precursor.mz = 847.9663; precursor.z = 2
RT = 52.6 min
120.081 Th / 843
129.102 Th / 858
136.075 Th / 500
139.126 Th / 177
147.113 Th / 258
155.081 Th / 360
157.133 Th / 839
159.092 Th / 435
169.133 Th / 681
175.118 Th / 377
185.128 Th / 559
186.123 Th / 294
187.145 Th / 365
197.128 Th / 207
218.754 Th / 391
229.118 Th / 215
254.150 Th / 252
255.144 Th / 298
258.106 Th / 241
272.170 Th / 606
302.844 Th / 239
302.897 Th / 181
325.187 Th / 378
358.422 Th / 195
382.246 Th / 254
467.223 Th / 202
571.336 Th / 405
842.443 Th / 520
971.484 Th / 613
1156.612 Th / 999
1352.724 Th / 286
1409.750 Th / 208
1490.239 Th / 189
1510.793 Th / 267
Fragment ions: y1 +R at 175.118; y2 +P at 272.170; y4 +LW at 571.336; y7 +AAE at 842.443; y8 +E at 971.484; y10 +GK at 1156.612; y12 +PV at 1352.724; y13 +G at 1409.750; y14 +T at 1510.793; b2 +AI at 185.128; y2-NH3 at 255.144; b4-H2O at 325.187; a2 at 157.133; GP internal at 155.081; PV-CO internal at 169.133; GK internal at 186.123; PV internal at 197.128; GPV internal at 254.150; immonium W at 159.092
Peptide candidates:
#1 AITGPVGKEAAELWPR (confident)
Precursor error: +1.7 ppm; Explained intensity: 63%; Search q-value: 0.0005; Neutral mass: 1693.918 Da; Cleavage: one end was not made by the enzyme; Order not shown by the fragments: A1-I2, P5-V6, G7-K8, A10-E12, L13-W14

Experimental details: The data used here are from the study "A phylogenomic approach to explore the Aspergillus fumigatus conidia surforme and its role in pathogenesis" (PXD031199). Conditions of this sample: material: conidial surface peptides (trypsin shaving); medium: potato dextrose agar. Enzyme used for proteolysis: trypsin. Instrument | Q Exactive HF.